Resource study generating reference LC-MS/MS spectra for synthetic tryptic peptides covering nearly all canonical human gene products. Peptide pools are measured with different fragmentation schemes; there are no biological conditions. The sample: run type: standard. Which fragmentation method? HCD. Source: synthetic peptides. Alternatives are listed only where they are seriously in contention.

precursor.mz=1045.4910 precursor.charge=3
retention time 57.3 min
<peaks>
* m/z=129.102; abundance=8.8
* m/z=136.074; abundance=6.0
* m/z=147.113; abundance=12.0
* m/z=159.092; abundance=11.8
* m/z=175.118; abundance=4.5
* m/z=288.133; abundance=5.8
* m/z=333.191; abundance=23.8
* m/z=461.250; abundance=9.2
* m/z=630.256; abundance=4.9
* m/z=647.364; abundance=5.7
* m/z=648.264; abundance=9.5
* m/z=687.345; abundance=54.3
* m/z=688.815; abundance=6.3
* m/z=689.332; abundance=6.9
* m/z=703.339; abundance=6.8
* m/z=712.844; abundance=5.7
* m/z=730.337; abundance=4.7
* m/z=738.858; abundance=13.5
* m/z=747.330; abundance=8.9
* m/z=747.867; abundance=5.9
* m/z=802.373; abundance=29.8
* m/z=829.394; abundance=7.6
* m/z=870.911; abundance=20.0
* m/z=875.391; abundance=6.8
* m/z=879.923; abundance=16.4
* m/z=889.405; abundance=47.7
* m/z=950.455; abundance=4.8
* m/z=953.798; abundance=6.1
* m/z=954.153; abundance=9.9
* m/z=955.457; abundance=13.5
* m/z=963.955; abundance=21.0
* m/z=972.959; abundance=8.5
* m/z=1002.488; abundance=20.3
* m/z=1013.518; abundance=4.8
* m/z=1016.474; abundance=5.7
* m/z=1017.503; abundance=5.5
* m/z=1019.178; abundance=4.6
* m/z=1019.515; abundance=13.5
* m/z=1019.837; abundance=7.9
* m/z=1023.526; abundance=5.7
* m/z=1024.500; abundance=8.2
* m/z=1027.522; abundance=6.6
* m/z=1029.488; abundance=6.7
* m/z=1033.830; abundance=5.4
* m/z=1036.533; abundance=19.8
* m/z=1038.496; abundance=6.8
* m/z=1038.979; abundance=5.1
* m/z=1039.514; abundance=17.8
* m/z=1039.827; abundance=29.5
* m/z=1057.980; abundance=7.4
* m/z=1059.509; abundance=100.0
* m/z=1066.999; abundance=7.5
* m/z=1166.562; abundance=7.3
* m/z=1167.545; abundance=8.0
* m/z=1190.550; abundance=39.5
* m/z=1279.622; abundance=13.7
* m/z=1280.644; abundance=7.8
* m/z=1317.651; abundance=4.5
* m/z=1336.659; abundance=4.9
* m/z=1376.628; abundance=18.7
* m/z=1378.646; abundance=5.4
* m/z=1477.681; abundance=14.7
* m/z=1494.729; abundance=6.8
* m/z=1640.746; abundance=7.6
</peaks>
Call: EEQNFVQKYLGSAYTWMGLSDPEGAWK (prob. 0.99)
Error: +0.6 ppm; Matched intensity: 77%; Cleavages seen: 19 of 26; Observed mass: 3133.451 Da
Ions assigned: 147.113 (y1+) | 333.191 (y2+) | 461.250 (y4+) | 687.345 (y6+) | 802.373 (y7+) | 889.405 (y8+) | 1002.488 (y9+) | 1059.509 (y10+) | 1190.550 (y11+) | 1376.628 (y12+) | 688.815 (y12++) | 1477.681 (y13+) | 1640.746 (y14+) | 1317.651 (y23++) | 648.264 (b5+) | 747.330 (b6+) | 875.391 (b7+) | 1166.562 (b9+) | 1279.622 (b10+) | 1336.659 (b11+) | 1494.729 (b13+) | 747.867 (b13++) | 829.394 (b14++) | 879.923 (b15++) | 972.959 (b16++) | 1038.496 (b17++) | 1066.999 (b18++) | 129.102 (y1-H2O+) | 730.337 (y13-H2O++) | 630.256 (b5-H2O+) | 703.339 (b12-H2O++) | 738.858 (b13-H2O++) | 870.911 (b15-H2O++) | 963.955 (b16-H2O++) | 1029.488 (b17-H2O++) | 1057.980 (b18-H2O++) | 1039.827 (precursor-NH3+++) | 288.133 (int TW) | 136.074 (Imm-Y) | 159.092 (Imm-W)